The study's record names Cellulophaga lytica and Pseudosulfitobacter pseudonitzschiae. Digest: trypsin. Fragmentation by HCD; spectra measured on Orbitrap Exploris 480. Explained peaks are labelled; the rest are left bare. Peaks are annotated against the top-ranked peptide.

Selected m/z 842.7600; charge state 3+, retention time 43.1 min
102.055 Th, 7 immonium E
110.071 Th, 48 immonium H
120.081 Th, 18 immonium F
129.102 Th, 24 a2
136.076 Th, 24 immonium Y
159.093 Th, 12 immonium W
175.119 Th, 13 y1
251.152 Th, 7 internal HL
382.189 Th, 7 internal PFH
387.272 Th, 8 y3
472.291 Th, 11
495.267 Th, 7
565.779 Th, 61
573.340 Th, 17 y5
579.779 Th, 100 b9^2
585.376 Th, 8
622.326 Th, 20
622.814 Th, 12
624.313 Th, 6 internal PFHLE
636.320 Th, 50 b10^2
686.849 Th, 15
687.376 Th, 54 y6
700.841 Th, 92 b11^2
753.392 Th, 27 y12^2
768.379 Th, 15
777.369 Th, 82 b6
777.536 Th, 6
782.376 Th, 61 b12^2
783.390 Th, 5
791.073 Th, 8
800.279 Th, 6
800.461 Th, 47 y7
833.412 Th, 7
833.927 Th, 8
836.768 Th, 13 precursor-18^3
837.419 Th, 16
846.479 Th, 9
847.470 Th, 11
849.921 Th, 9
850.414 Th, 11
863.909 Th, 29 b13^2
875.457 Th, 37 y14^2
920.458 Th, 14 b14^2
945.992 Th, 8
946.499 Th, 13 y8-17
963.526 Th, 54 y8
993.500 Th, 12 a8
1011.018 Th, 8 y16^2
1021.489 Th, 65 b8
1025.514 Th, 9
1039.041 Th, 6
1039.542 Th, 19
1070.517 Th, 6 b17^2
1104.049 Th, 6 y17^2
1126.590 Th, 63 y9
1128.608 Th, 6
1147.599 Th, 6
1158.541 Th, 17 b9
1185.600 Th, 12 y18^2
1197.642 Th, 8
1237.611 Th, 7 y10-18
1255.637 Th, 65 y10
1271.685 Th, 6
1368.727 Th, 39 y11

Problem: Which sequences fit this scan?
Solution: GVYWRDPFHLEYYINGELVR
Match confidence: very strong, 99%
Could also be: none close

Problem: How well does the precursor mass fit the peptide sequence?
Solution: Theoretical m/z 842.7570; mass error +3.6 ppm.

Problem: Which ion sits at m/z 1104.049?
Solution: The peak at m/z 1104.049 comes from y17^2, that is, the last 17 residues (WRDPFHLEYYINGELVR), charge 2+.